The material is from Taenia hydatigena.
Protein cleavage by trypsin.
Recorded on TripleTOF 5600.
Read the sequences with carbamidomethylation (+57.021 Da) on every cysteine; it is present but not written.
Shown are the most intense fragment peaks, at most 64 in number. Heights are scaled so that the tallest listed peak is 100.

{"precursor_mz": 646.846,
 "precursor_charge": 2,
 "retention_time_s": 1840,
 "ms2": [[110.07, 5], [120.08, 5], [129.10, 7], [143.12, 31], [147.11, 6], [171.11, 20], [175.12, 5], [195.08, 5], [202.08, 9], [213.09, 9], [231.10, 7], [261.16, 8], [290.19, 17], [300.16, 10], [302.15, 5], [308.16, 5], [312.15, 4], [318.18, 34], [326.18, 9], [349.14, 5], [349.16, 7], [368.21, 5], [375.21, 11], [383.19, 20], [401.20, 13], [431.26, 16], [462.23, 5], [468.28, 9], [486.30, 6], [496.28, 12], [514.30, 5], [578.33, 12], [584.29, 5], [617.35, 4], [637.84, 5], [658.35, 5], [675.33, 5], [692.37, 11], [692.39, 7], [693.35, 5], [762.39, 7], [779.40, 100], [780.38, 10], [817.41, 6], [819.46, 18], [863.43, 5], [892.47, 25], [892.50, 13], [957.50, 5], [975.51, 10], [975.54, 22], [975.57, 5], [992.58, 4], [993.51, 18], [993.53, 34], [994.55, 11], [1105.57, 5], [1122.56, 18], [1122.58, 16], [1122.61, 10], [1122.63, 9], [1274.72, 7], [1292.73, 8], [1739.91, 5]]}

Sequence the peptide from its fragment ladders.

At charge 2+, a precursor m/z of 646.846 gives a neutral mass of 1291.677 Da.

For the y series, read from the C-terminus and start from water plus a proton (19.018):
y1 147.11: +128.09 = K
y2 261.16: +114.05 = N
y3 318.18: +57.02 = G
y4 431.26: +113.08 = L/I
y5 578.33: +147.07 = F
y6 692.37: +114.04 = N
y7 779.40: +87.03 = S
y8 892.50: +113.10 = L/I
y9 993.53: +101.03 = T
y10 1122.58: +129.05 = E
Interval from the last y ion to the full peptide (MH+): 170.10 = a gap that may be A + V, or G + L/I (this step gives no order)

Starting from a proton (1.007), the b series reads from the N-terminus:
b2 171.11: +170.10 = a gap that may be A + V, or G + L/I (this step gives no order)
b3 300.16: +129.05 = E
b4 401.20: +101.04 = T
b? 975.51: +574.31 = an unread stretch
MH+ less water exceeds the last b ion by 299.16, corresponding to a gap that may be L/I + W (this step gives no order)

These singly charged ions give only part of the sequence: [gap 170.10]ETLSNFLGNK. Any L could be I.

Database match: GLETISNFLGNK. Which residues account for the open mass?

GL accounts for the 170.10 gap (calc. 170.106).
Calculated mass 1291.677 Da; observed 1291.677 Da.

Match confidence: 99%
Annotated peaks: 779.40 = y7 | 993.53 = y9 | 318.18 = y3 | 143.12 = a2 | 171.11 = b2 | 383.19 = b4-H2O | 1122.58 = y10 | 431.26 = y4 | 892.50 = y8 | 401.20 = b4 | 496.28 = b5-H2O | 578.33 = y5 | 692.37 = y6 | 975.51 = b9 | 300.16 = b3 | 202.08 = int(SN) | 213.09 = int(ET-H2O) | 261.16 = y2 | 231.10 = int(ET) | 762.39 = y7-NH3 | 147.11 = y1 | 1105.57 = y10-NH3 | 120.08 = F immonium | 637.84 = prec-H2O++ | 957.50 = b9-H2O